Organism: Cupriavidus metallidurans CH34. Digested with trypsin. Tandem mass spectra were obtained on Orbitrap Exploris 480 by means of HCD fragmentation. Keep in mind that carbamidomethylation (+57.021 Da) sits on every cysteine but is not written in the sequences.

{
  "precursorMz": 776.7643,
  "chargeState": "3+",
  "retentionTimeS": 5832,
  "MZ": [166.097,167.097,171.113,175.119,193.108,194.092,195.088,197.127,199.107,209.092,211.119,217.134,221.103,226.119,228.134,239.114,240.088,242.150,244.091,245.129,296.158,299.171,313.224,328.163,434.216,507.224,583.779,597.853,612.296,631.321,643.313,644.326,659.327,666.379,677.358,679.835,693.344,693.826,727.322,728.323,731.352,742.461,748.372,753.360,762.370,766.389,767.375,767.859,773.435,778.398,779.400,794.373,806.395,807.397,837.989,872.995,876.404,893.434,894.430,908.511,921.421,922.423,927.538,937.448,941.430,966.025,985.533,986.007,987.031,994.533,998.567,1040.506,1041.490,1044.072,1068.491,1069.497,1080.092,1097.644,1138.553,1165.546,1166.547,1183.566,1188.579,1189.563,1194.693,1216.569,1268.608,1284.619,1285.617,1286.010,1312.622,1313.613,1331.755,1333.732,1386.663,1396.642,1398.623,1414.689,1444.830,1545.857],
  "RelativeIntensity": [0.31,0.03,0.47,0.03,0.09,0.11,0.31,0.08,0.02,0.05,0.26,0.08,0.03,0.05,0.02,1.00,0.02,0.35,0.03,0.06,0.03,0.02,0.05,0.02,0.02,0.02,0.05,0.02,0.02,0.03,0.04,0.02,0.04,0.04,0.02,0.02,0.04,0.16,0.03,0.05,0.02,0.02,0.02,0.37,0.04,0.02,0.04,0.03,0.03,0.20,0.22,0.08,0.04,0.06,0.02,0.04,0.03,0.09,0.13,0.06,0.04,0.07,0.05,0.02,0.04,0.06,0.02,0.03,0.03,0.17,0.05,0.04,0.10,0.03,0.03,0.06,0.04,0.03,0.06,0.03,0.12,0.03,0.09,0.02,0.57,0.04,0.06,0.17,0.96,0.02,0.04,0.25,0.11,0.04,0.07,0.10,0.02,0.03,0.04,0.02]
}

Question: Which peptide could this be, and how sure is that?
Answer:
* VAAVGN(deam)AAQTLHPVAGQGLNLGLR (99%)

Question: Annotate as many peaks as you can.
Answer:
171.113: b2
175.119: y1
228.134: AVG internal
242.150: b3
244.091: GN(deam)A internal
299.171: QGL internal
597.853: y12++
666.379: y13++
742.461: y7
773.435: y15++
872.995: y17++
908.511: y18++
927.538: y9
966.025: y19++
985.533: y20-H2O++
986.007: y20-NH3++
994.533: y20++
998.567: y10
1044.072: y21++
1097.644: y11
1194.693: y12
1331.755: y13
1444.830: y14

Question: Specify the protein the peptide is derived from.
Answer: 2-octaprenyl-6-methoxyphenol hydroxylase, FAD/NAD(P)-binding protein (ubiH, Q1LRB0), residues 313 to 336.

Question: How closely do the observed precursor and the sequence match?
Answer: m/z (calc) = 776.7643; error = 0.0 ppm.

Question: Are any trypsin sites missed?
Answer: No missed sites.

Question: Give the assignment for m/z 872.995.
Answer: The peak at m/z 872.995 comes from y17++, that is, the last 17 residues (AQTLHPVAGQGLNLGLR), charge 2+.